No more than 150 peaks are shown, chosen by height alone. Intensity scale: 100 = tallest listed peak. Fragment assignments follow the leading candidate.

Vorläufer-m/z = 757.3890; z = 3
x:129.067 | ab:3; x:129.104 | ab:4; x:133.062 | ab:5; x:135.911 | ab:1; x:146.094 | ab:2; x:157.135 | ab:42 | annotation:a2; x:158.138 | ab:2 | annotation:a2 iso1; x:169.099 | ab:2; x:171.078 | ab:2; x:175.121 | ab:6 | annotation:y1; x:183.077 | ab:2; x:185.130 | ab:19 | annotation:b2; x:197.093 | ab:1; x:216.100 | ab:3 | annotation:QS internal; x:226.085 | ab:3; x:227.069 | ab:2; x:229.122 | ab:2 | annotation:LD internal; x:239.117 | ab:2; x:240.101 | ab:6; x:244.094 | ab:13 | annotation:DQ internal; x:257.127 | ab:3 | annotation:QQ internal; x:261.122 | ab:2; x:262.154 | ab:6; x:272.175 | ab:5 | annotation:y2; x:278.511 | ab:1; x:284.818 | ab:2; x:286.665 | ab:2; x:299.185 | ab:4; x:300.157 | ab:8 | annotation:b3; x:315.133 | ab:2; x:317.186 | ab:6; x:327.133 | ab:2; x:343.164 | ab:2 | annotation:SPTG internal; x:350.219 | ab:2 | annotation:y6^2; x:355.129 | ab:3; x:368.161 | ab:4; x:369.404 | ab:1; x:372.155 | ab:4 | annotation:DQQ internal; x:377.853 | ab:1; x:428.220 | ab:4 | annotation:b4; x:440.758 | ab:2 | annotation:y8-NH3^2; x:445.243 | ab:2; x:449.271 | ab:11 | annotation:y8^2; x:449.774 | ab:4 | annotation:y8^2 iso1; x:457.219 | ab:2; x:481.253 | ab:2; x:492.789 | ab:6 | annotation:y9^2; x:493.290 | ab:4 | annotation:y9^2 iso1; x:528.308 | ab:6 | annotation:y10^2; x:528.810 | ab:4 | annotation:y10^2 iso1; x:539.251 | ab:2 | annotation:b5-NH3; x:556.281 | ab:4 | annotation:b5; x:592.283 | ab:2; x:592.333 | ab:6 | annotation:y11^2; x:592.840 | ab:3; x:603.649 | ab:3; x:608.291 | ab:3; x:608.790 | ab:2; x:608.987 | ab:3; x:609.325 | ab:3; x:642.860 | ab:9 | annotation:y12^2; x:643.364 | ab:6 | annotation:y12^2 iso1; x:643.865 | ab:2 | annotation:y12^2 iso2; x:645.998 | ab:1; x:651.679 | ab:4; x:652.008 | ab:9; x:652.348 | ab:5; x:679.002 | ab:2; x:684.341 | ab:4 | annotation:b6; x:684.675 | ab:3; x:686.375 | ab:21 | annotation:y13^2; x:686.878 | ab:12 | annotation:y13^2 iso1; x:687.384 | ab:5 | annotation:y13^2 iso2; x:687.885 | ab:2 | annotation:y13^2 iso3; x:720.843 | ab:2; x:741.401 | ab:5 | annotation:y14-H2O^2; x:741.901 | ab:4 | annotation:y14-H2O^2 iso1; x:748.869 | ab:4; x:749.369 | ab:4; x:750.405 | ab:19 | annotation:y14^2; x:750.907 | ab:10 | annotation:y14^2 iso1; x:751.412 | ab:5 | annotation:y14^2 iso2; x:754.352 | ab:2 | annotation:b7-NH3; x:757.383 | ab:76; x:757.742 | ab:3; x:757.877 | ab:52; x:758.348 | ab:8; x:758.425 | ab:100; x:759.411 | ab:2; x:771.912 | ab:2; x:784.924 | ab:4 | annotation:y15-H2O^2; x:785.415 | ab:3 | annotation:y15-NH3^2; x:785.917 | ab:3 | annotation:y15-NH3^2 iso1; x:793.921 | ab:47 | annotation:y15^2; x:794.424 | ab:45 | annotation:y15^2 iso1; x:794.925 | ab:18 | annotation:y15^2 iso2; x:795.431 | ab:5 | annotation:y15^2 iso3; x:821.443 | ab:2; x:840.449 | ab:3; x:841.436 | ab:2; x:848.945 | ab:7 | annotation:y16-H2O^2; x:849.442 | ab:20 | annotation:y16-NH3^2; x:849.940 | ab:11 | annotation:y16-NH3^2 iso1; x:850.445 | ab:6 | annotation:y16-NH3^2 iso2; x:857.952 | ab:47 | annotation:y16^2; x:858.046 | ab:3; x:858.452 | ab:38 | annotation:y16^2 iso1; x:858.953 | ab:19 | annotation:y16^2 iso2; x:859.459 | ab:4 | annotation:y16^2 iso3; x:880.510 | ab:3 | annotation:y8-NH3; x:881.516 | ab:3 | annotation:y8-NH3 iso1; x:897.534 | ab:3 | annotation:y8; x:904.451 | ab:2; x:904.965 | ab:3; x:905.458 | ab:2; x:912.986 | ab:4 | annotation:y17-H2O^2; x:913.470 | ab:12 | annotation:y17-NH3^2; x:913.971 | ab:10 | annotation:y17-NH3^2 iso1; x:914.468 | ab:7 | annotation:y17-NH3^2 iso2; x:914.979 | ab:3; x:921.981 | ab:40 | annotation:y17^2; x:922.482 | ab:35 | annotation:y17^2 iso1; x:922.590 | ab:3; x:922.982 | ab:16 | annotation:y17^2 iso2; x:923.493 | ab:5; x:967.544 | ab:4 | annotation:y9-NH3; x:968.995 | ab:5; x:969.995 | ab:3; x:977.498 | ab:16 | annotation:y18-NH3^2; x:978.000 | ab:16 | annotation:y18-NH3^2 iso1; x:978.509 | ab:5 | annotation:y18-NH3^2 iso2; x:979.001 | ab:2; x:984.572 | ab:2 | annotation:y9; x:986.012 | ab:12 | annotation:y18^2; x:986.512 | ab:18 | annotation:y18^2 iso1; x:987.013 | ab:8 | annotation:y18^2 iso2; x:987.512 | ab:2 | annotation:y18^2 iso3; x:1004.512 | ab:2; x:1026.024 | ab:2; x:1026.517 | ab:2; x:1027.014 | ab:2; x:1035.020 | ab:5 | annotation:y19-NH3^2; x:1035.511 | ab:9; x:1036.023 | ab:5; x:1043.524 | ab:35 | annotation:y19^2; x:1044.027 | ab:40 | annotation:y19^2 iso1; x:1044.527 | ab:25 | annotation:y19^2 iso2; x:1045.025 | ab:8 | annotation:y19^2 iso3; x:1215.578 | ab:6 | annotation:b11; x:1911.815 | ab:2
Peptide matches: {"ALDQQQSQSTQASPTGTLRPR": "firm"}
PTMs: none
Elemental formula: C92H156N32O35
Explained intensity: 67%
Cleavages seen: 15 of 20
Measured neutral mass: 2269.145 Da
Stretches of unproven order: A1-L2, P14-T15, G16-R19

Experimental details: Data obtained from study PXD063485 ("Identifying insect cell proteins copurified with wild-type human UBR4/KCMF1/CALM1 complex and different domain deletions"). Biological source: Trichoplusia ni. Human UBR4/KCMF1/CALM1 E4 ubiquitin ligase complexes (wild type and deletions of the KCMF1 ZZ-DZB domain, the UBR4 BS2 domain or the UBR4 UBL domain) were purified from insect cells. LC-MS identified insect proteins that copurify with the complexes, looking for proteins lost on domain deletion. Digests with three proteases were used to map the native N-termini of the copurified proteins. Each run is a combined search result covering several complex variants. Sample conditions: strain: High Five cells; material: purified recombinant human UBR4/KCMF1/CALM1 complex with copurified insect proteins; extract: HisTrap affinity and size-exclusion purification. Enzyme used for proteolysis: trypsin. The instrument in this experiment was Orbitrap Exploris 480; ions were fragmented by HCD.